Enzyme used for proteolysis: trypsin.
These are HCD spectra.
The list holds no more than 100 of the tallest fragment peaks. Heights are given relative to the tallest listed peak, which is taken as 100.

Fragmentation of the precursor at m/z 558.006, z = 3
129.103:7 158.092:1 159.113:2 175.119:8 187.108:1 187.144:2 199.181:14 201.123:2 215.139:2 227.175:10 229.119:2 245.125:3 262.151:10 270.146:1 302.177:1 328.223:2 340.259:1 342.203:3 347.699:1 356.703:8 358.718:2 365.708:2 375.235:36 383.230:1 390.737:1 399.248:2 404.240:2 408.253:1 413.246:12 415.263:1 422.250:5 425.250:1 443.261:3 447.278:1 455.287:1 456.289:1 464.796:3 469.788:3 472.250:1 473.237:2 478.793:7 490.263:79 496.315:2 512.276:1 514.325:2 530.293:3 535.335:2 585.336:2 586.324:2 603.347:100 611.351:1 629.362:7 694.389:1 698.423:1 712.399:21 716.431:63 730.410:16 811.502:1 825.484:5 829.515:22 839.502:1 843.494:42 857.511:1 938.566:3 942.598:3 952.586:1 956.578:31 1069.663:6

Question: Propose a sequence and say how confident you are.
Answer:
* KQSVSVTLLILDISR | 99%

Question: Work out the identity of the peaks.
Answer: 158.092: y1-NH3 | 159.113: int SV-CO | 175.119: y1 | 187.108: int SV | 187.144: int TL-CO | 199.181: int LL-CO | 201.123: int VT | 215.139: int TL | 227.175: int LL | 229.119: int LD | 245.125: y2-NH3 | 262.151: y2 | 302.177: y5++ | 328.223: int TLL | 340.259: int LLI | 342.203: int ILD | 356.703: b7-H2O++ | 358.718: y6++ | 365.708: b7++ | 375.235: y3 | 413.246: b8-H2O++ | 415.263: y7++ | 422.250: b8++ | 425.250: b4-H2O | 443.261: b4 | 455.287: int LILD | 469.788: b9-H2O++ | 472.250: y4-H2O | 473.237: y4-NH3 | 478.793: b9++ | 490.263: y4 | 530.293: b5 | 535.335: b10++ | 585.336: y5-H2O | 586.324: y5-NH3 | 603.347: y5 | 611.351: b6-H2O | 629.362: b6 | 698.423: y6-H2O | 712.399: b7-H2O | 716.431: y6 | 730.410: b7 | 811.502: y7-H2O | 825.484: b8-H2O | 829.515: y7 | 843.494: b8 | 938.566: b9-H2O | 942.598: y8 | 956.578: b9 | 1069.663: b10

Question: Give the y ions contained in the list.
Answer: y1, y2, y3, y4, y5, y6, y7 and y8.